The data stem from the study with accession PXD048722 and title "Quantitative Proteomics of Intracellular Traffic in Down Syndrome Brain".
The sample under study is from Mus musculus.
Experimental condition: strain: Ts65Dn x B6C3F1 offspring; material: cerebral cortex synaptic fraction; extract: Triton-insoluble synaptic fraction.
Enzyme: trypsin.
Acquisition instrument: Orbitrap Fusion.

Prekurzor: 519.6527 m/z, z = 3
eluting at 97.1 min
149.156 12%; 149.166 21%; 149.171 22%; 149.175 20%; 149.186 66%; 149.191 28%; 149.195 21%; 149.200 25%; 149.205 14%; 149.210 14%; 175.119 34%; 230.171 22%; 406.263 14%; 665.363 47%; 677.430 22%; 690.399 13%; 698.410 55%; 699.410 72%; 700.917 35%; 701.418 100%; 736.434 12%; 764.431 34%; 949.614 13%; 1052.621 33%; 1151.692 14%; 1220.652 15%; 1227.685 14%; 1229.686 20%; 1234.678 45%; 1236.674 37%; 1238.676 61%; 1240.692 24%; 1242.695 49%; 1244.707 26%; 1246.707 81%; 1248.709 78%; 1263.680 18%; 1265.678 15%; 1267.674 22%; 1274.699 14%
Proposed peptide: (tmtpro)-TVCGVVSK(tmtpro)R
Conf.: very strong, 99%
Runners-up: none
Formula: C55[13C]14H123N15[15N]4O18S
Precursor error: -0.2 ppm
Explained intensity: 17%
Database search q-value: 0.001
Organism: Mus musculus
Residues whose order the peaks leave open: V6-K8
Ions assigned:
175.119: y1
406.263: b1
665.363: b4
677.430: y3-NH3
736.434: a5
764.431: b5
949.614: y6
1052.621: y7
1151.692: y8